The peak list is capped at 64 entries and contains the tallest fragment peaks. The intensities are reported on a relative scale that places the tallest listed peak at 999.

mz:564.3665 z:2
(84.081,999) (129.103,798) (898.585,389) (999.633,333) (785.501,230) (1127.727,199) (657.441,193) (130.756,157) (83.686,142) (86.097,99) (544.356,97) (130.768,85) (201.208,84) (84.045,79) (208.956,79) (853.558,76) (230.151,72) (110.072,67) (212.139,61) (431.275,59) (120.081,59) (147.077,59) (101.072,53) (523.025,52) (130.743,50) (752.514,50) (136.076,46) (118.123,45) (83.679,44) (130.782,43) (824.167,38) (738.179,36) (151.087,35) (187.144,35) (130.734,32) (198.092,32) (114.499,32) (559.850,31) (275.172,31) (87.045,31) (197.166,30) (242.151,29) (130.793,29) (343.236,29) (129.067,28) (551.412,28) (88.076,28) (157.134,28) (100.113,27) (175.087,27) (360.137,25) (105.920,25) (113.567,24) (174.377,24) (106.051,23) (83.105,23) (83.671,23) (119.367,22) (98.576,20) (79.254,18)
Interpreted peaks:
y_1 147.077
y_2 275.172
y_3 431.275
y_4 544.356
y_5 657.441
y_6 785.501
y_7 898.585
y_8 999.633
b_2 230.151
b_3 343.236
b_7 853.558
y_1-H2O 129.067
b_2-H2O 212.139
precursor 1127.727
immonium Q-NH3 84.045
immonium K-NH3 84.081
immonium L/I 86.097
immonium Q 101.072
Top hit: KTLQLLRKQ [0.99]
Formula: C50H94N16O13 | Theoretical neutral mass: 1126.7186 Da | Error: -0.2 ppm | Cleavages seen: 8 of 8 | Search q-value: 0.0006 | Measured neutral mass: 1126.718 Da

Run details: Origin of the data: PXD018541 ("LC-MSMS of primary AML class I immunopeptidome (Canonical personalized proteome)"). The sample derives from Homo sapiens. Experimental condition: material: leukemic blasts; clinical group: acute myeloid leukemia; extract: MHC class I peptides. Was there a digestion step? No, the peptides were measured without protease treatment. The peptides were measured on Q Exactive HF.